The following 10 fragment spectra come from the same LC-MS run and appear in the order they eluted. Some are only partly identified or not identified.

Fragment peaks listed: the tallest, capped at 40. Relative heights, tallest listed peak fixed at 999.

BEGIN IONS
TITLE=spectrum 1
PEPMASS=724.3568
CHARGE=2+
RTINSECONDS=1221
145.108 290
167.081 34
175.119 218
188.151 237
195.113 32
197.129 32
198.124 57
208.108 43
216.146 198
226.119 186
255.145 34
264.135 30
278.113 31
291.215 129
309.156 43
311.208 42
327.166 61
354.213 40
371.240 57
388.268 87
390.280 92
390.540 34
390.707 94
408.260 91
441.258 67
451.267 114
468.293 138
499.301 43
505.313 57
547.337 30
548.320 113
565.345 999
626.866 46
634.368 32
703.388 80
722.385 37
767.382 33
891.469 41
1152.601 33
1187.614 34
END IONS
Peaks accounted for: y1 (175.119) | y3 (371.240) | y4 (468.293) | y5 (565.345) | b1 (216.146) | b3 (441.258) | y3-NH3 (354.213) | y4-NH3 (451.267) | y5-NH3 (548.320) | y6-H3PO4 (634.368) | a1 (188.151) | int. PP (195.113) | int. PV (197.129) | int. PQ-CO (198.124) | int. PQ (226.119) | int. PQT-H2O (309.156) | int. PQT (327.166) | intact tag (145.108)
Plausible peptides: {"(itraq4)-APQTSSS(ph)PPPVR": 0.80, "(itraq4)-APQTS(ph)SSPPPVR": 0.10, "(itraq4)-APQT(ph)SSSPPPVR": 0.05}
The doubt is over which residue is modified.
Protein's organism: Homo sapiens

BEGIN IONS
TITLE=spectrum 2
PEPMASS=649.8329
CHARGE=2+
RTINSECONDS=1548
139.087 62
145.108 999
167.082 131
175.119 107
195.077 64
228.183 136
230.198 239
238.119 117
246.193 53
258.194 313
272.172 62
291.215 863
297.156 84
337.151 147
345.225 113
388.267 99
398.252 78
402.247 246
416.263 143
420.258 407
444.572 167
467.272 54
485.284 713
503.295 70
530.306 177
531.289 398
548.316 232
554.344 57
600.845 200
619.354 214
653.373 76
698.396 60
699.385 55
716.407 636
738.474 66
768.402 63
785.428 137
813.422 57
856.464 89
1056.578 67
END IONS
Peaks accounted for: y1 (291.215) | y2 (420.258) | y3 (548.316) | y4 (619.354) | y5 (716.407) | b1 (258.194) | b2 (345.225) | b3 (416.263) | y2-H2O (402.247) | y3-H2O (530.306) | y3-NH3 (531.289) | y5-H2O (698.396) | y5-NH3 (699.385) | y6-H3PO4 (785.428) | y7-H3PO4 (856.464) | b3-H2O (398.252) | b4-H3PO4 (485.284) | b6-H3PO4 (653.373) | a1 (230.198) | a3 (388.267) | precursor-H3PO4^2 (600.845) | int. PAQ (297.156) | intact tag (145.108)
Plausible peptides: {"(itraq4)-LSAS(ph)PAQEK(itraq4)": 0.99}
Bonds covered: 8 of 8
Protein's organism: Homo sapiens
Order not fixed by the main ion series: none

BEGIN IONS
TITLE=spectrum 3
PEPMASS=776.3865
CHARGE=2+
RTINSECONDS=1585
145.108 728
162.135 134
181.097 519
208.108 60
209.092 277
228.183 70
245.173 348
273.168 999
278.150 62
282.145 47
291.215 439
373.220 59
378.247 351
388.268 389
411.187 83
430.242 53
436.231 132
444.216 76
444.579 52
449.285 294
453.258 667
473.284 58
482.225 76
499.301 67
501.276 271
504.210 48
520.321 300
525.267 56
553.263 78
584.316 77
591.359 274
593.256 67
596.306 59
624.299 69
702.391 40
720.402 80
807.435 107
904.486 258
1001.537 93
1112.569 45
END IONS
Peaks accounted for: y1 (291.215) | y2 (378.247) | y3 (449.285) | y4 (520.321) | y5 (591.359) | y6 (720.402) | y7 (807.435) | y8 (904.486) | y9 (1001.537) | y9^2 (501.276) | b1 (273.168) | y6-H2O (702.391) | b3-H3PO4 (453.258) | a1 (245.173) | int. PPS (282.145) | int. PPSE (411.187) | int. PPSEA (482.225) | int. PPSEAA (553.263) | intact tag (145.108)
Plausible peptides: {"(itraq4)-QPT(ph)PPSEAAASK(itraq4)": 0.99}
Bonds covered: 10 of 11
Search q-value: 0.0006
Protein's organism: Homo sapiens
Order not fixed by the main ion series: P2-T3

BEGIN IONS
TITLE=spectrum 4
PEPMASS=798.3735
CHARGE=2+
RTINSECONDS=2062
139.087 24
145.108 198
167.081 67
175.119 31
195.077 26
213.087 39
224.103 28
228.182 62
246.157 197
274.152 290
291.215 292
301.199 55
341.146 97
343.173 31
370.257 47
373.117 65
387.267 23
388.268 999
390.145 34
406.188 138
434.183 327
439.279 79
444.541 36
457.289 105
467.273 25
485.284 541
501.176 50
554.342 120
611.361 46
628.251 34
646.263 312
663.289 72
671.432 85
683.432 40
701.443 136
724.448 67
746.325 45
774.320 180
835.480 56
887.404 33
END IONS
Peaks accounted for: y1 (291.215) | y2 (388.268) | b1 (274.152) | b2 (434.183) | b4 (646.263) | b5 (774.320) | b6 (887.404) | y2-H2O (370.257) | y3-H3PO4 (457.289) | y4-H3PO4 (554.342) | y5-H3PO4 (611.361) | y6-H3PO4 (724.448) | b4-H2O (628.251) | a1 (246.157) | a2 (406.188) | a5 (746.325) | int. PD (213.087) | int. PDQ (341.146) | int. C(cam)PD (373.117) | int. C(cam)PDQ (501.176) | intact tag (145.108)
Plausible peptides: {"(itraq4)-EC(cam)PDQLGPS(ph)PK(itraq4)": 0.99}
Bonds covered: 7 of 10
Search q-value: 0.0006
Protein's organism: Homo sapiens
Order not fixed by the main ion series: P3-D4, G7-S9

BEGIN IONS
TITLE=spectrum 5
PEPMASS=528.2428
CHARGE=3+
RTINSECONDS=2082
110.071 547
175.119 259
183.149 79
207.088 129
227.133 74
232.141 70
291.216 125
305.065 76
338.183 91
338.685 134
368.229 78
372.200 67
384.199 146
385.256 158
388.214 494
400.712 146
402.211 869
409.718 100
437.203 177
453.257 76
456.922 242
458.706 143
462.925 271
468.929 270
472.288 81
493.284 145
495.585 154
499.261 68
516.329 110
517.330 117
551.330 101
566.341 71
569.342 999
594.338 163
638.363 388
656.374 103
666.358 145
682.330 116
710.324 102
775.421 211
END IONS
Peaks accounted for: y1 (175.119) | y3 (385.256) | y4 (472.288) | y5 (569.342) | y7^2 (437.203) | b1 (232.141) | b5 (710.324) | y3-NH3 (368.229) | y5-H2O (551.330) | y6-H3PO4 (638.363) | y7-H3PO4 (775.421) | y7-H3PO4^2 (388.214) | y9-H3PO4^2 (493.284) | b3-H3PO4 (402.211) | b4-H3PO4 (499.261) | b7-H3PO4^2 (458.706) | a5 (682.330) | precursor-H3PO4^3 (495.585) | int. HS(ph) (305.065) | immonium H (110.071)
Plausible peptides: {"(itraq4)-SST(ph)PLHS(ph)PSPIR": 0.80, "(itraq4)-SS(ph)TPLHS(ph)PSPIR": 0.20}
The doubt is over which residue is modified.
Protein's organism: Homo sapiens

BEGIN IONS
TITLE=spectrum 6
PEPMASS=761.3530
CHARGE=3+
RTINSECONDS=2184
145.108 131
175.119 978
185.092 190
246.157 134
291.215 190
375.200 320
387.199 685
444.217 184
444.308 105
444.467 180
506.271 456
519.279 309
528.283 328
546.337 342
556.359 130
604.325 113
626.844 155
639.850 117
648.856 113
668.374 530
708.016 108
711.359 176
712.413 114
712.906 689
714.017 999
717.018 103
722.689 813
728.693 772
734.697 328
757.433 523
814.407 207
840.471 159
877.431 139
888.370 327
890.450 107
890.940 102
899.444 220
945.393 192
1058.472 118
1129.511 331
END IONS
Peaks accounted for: y1 (175.119) | y3 (387.199) | b2 (185.092) | b8 (888.370) | b9 (945.393) | b10 (1058.472) | b11 (1129.511) | b14^2 (814.407) | y8-H3PO4^2 (528.283) | y11-H3PO4^2 (648.856) | b16-H3PO4^2 (899.444) | precursor-H3PO4^3 (728.693) | intact tag (145.108)
Plausible peptides: {"(ac)-AASDTERDGLAPEK(itraq4)TS(ph)PDR": 0.80, "(ac)-AASDTERDGLAPEK(itraq4)T(ph)SPDR": 0.05}
The doubt is over which residue is modified.
Protein's organism: Homo sapiens

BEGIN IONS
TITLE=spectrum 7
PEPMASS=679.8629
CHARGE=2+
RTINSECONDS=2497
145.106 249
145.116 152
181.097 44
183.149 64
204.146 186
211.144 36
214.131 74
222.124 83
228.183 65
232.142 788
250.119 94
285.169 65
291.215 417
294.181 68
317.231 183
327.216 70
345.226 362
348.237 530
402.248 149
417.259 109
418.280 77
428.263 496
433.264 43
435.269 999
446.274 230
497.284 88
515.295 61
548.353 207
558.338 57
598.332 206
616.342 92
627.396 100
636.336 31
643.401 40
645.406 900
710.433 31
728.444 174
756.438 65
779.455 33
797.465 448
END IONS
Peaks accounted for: y1 (291.215) | y2 (348.237) | y3 (435.269) | y4 (548.353) | y5 (645.406) | b1 (232.142) | b2 (345.226) | b3 (446.274) | y3-H2O (417.259) | y5-H2O (627.396) | y6-H3PO4 (728.444) | b2-H2O (327.216) | b3-H2O (428.263) | b4-H2O (515.295) | b5-H3PO4 (616.342) | a1 (204.146) | a2 (317.231) | a3 (418.280) | int. PL-CO (183.149) | int. PL (211.144)
Plausible peptides: {"(itraq4)-SITST(ph)PLSGK(itraq4)": 0.80, "(itraq4)-SITS(ph)TPLSGK(itraq4)": 0.15}
The doubt is over which residue is modified.
Protein's organism: Homo sapiens

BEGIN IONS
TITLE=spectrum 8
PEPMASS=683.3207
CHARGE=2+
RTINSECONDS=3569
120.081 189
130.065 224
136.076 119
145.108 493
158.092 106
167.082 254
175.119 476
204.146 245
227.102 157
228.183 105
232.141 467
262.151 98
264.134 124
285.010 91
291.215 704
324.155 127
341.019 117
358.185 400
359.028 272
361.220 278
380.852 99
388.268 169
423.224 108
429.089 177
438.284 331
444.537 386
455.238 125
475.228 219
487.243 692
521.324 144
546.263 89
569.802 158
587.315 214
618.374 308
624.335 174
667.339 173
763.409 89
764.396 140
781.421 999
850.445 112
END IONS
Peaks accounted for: y1 (175.119) | y2 (262.151) | y3 (361.220) | y5 (587.315) | y7 (781.421) | b1 (232.141) | y1-NH3 (158.092) | y6-NH3 (667.339) | y7-H2O (763.409) | y7-NH3 (764.396) | y8-H3PO4 (850.445) | b3-H3PO4 (487.243) | a1 (204.146) | int. PE (227.102) | int. PPE (324.155) | int. PPEV (423.224) | intact tag (145.108)
Plausible peptides: {"(itraq4)-SWS(ph)PPPEVSR": 0.99}
Bonds covered: 6 of 9
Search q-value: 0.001
Protein's organism: Homo sapiens
Order not fixed by the main ion series: W2-S3, P6-E7

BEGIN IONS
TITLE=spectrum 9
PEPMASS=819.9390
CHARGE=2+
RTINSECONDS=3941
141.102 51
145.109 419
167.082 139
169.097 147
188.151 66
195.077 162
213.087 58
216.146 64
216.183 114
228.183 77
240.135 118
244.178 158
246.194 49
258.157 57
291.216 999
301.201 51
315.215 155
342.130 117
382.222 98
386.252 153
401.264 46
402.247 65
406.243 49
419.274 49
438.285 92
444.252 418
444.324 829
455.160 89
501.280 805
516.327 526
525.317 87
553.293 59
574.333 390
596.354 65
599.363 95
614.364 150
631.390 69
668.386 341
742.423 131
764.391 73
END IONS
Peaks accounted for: y1 (291.216) | y2 (419.274) | y3 (516.327) | b1 (244.178) | b2 (315.215) | b3 (386.252) | b4 (501.280) | b5 (614.364) | b6 (742.423) | y2-H2O (401.264) | y2-NH3 (402.247) | y4-H3PO4 (599.363) | b5-H2O (596.354) | a1 (216.183) | intact tag (145.109)
Plausible peptides: {"(itraq4)-VAADLQLST(ph)PQK(itraq4)": 0.80, "(itraq4)-VAADLQLS(ph)TPQK(itraq4)": 0.15}
The doubt is over which residue is modified.
Protein's organism: Homo sapiens

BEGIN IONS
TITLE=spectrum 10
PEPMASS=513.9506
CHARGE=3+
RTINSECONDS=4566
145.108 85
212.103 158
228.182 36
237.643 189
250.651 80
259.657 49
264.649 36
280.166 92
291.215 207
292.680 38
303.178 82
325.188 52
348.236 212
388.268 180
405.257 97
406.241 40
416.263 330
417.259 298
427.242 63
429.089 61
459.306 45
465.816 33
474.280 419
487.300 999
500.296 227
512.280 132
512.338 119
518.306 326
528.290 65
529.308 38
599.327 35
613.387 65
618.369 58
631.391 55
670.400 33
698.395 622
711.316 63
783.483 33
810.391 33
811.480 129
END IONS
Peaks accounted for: y1 (291.215) | y2 (348.236) | b2 (303.178) | b3 (416.263) | b4 (487.300) | b6 (698.395) | b7 (811.480) | y3-H3PO4 (417.259) | y4-H3PO4 (518.306) | y4-H3PO4^2 (259.657) | y5-H3PO4 (631.391) | a3 (388.268) | a4 (459.306) | a6 (670.400) | a7 (783.483) | int. PN (212.103) | int. PNL (325.188) | intact tag (145.108)
Plausible peptides: {"(itraq4)-SALAPNLLTS(ph)GK(itraq4)": 0.90, "(itraq4)-SALAPNLLT(ph)SGK(itraq4)": 0.10}
The doubt is over which residue is modified.
Bonds covered: 7 of 11
Protein's organism: Homo sapiens
Order not fixed by the main ion series: S1-A2, P5-N6, L8-S10

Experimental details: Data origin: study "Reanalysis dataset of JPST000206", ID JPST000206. This sample is of Homo sapiens origin. Sample details: strain: HCT116; material: cells; extract: IMAC phosphopeptide enrichment; itraq mix: metastatic clone (116, 117) and non-metastatic parent clone (114, 115). Digestion of the proteins employed trypsin. Measured on LTQ Orbitrap Velos.